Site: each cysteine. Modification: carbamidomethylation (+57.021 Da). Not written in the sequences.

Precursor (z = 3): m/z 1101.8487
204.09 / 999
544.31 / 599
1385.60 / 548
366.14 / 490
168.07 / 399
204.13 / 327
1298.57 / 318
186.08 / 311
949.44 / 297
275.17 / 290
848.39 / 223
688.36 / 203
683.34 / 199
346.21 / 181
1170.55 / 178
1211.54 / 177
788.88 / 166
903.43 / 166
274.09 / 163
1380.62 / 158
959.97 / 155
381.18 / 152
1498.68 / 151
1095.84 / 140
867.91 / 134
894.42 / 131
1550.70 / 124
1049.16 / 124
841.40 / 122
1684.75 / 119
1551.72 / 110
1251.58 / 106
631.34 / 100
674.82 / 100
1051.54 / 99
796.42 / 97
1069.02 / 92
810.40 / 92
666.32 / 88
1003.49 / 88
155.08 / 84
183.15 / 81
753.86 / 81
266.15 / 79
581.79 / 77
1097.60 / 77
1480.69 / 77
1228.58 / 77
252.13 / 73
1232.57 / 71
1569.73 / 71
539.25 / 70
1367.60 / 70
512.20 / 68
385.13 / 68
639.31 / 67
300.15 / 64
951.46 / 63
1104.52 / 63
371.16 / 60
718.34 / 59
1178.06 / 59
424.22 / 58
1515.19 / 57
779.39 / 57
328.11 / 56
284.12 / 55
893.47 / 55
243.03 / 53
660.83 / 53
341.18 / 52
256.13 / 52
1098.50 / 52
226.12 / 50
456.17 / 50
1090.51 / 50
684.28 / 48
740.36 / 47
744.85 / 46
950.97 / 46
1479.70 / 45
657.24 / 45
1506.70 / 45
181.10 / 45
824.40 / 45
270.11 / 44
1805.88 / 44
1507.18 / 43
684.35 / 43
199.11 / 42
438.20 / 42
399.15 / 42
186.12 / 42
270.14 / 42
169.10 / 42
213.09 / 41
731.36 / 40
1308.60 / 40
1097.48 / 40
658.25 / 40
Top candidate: TGPPADSSKPIGPDDAIDALSSDFTCGSPTAAGK (0.99)
PTMs: only the fixed ones
Molecular formula: C139H219N37O54S
Theoretical neutral mass: 3302.5249 Da
Precursor error: -0.2 ppm
Share of listed intensity explained: 60%
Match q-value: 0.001
Order not shown by the fragments: T1-G2, P4-A5, S7-K9, P10-I11, P13-D14, P29-T30, G33-K34
Peaks accounted for: y6 544.31, y14 1385.60, y2 204.13, y13 1298.57, y10 949.44, y3 275.17, y9 848.39, y8 688.36, y4 346.21, y12 1211.54, b19²⁺ 903.43, b28²⁺ 1380.62, b20²⁺ 959.97, internal PPAD 381.18, y15 1498.68, prec-H2O³⁺ 1095.84, b18²⁺ 867.91, b32²⁺ 1550.70, y32³⁺ 1049.16, b9 841.40, y17 1684.75, y16-H2O 1551.72, y7 631.34, b11 1051.54, b17²⁺ 810.40, b21²⁺ 1003.49, internal GP 155.08, b16²⁺ 753.86, internal PPA 266.15, b25²⁺ 1228.58, internal GPP 252.13, y16 1569.73, b6 539.25, y14-H2O 1367.60, internal GPDD 385.13, internal DAI 300.15, b20-NH3²⁺ 951.46, b23²⁺ 1104.52, internal PADS 371.16, b15²⁺ 718.34, b24²⁺ 1178.06, b5 424.22, b31²⁺ 1515.19, internal PDD 328.11, internal PAD 284.12, b14²⁺ 660.83, internal PTAA 341.18, b3 256.13, y22²⁺ 1098.50, b16-H2O²⁺ 744.85, b20-H2O²⁺ 950.97, b16 1506.70, internal PT-H2O 181.10, internal GPD 270.11, internal PT 199.11, internal PDDA 399.15, y2-H2O 186.12, internal PTA 270.14, internal PA 169.10, internal PD 213.09, b26²⁺ 1308.60

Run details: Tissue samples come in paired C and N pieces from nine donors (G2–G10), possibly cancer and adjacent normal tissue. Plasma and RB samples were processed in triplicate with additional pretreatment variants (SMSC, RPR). Proteolysis: trypsin. These are HCD spectra.